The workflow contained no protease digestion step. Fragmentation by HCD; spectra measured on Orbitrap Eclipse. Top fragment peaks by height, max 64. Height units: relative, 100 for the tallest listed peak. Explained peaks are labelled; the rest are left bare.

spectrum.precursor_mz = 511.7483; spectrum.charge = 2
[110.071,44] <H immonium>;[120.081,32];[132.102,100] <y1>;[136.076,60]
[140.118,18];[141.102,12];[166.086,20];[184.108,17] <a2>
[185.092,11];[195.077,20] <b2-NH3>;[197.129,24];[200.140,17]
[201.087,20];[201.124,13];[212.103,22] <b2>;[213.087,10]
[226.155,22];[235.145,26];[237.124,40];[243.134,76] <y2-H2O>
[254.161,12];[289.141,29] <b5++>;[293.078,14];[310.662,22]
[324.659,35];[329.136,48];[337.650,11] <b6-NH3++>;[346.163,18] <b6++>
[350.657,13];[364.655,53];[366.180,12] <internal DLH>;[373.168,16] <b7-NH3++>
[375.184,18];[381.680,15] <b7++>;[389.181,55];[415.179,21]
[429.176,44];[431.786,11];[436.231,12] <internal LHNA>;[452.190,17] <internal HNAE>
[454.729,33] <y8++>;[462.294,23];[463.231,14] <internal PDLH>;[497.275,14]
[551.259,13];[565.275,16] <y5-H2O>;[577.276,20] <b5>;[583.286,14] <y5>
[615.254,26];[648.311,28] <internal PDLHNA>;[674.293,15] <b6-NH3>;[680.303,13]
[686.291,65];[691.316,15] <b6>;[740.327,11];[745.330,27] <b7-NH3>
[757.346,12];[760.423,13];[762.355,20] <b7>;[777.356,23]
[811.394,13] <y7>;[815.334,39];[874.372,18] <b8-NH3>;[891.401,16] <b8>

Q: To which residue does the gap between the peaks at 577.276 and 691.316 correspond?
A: The gap amounts to 114.040; the matching residue is asparagine (N) at residue mass 114.043.

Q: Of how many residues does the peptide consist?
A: Peptide length = 9 residues.

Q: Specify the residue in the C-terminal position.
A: Leucine or isoleucine, L/I.

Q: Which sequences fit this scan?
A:
- NPDLHNAEL 99%

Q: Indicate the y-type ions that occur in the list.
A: y1, y5, y7 and y8.

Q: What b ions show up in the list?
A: b2, b5, b6, b7 and b8.